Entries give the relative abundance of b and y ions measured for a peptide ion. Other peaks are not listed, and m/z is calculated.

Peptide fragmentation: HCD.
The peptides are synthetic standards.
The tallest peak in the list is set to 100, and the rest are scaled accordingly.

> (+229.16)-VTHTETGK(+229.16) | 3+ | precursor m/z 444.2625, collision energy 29
267.676(4) (y3²⁺)
284.176(41) (b3²⁺)
329.239(3) (b1)
334.700(44) (b4²⁺)
376.276(18) (y1)
399.221(34) (b5²⁺)
430.286(24) (b2)
433.297(52) (y2)
449.745(4) (b6²⁺)
534.345(100) (y3)
567.345(23) (b3)
663.387(42) (y4)
764.435(13) (y5)

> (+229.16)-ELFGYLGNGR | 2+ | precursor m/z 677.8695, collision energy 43
175.119(34) (y1)
232.140(14) (y2)
346.183(5) (y3)
359.213(100) (b1)
403.205(16) (y4)
472.297(45) (b2)
516.289(11) (y5)
619.365(25) (b3)
676.387(73) (b4)
679.352(6) (y6)
736.374(21) (y7)
839.450(36) (b5)
883.442(21) (y8)
952.534(7) (b6)
996.526(24) (y9)
1009.556(7) (b7)

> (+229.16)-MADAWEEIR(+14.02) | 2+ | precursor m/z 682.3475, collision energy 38
189.135(81) (y1)
302.219(100) (y2)
361.211(33) (b1)
431.261(19) (y3)
432.248(16) (b2)
547.275(77) (b3)
560.304(4) (y4)
618.312(50) (b4)
746.383(6) (y5)
804.391(33) (b5)
817.420(55) (y6)
932.447(11) (y7)
933.434(44) (b6)
1003.484(24) (y8)
1062.476(48) (b7)
1175.560(5) (b8)

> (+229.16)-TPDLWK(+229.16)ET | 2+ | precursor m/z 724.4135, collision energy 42
331.218(82) (b1)
428.271(1) (b2)
543.298(100) (b3)
600.363(8) (b6²⁺)
606.366(41) (y3)
656.382(25) (b4)
664.884(3) (b7²⁺)
792.445(24) (y4)
842.461(12) (b5)
905.529(25) (y5)
1020.556(7) (y6)
1117.609(29) (y7)

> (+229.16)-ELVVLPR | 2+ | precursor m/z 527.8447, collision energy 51
175.119(35) (y1)
272.172(25) (y2)
359.213(62) (b1)
385.256(7) (y3)
472.297(100) (b2)
484.324(6) (y4)
571.365(74) (b3)
583.393(4) (y5)
670.434(12) (b4)
696.477(6) (y6)

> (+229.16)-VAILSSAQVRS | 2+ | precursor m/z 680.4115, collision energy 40
262.151(11) (y2)
329.239(96) (b1)
361.219(7) (y3)
400.276(100) (b2)
489.278(7) (y4)
513.360(72) (b3)
560.315(11) (y5)
626.444(39) (b4)
627.890(9) (b10²⁺)
647.347(16) (y6)
713.476(21) (b5)
734.379(23) (y7)
800.508(20) (b6)
847.463(29) (y8)
871.545(16) (b7)
960.547(21) (y9)
999.604(14) (b8)
1031.584(48) (y10)
1098.672(6) (b9)

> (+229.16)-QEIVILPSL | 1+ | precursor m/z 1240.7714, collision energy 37
316.187(4) (y3)
358.229(20) (b1)
487.271(82) (b2)
600.355(88) (b3)
699.424(100) (b4)
812.508(34) (b5)
925.592(5) (b6)

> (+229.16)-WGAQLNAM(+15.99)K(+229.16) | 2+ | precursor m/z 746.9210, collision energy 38
376.276(83) (y1)
416.250(74) (b1)
473.271(48) (b2)
523.311(9) (y2)
544.308(65) (b3)
594.348(9) (y3)
672.367(100) (b4)
708.391(13) (y4)
785.451(52) (b5)
821.475(9) (y5)
899.494(52) (b6)
970.531(39) (b7)
1077.592(13) (y8)
1117.566(4) (b8)

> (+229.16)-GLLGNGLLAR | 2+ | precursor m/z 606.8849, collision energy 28
175.119(100) (y1)
246.156(10) (y2)
287.192(24) (b1)
400.276(39) (b2)
513.360(38) (b3)
529.346(7) (y5)
570.381(10) (b4)
643.389(9) (y6)
684.424(15) (b5)
700.410(38) (y7)
741.446(31) (b6)
813.494(30) (y8)
854.530(50) (b7)
926.578(11) (y9)
967.614(29) (b8)
1038.651(34) (b9)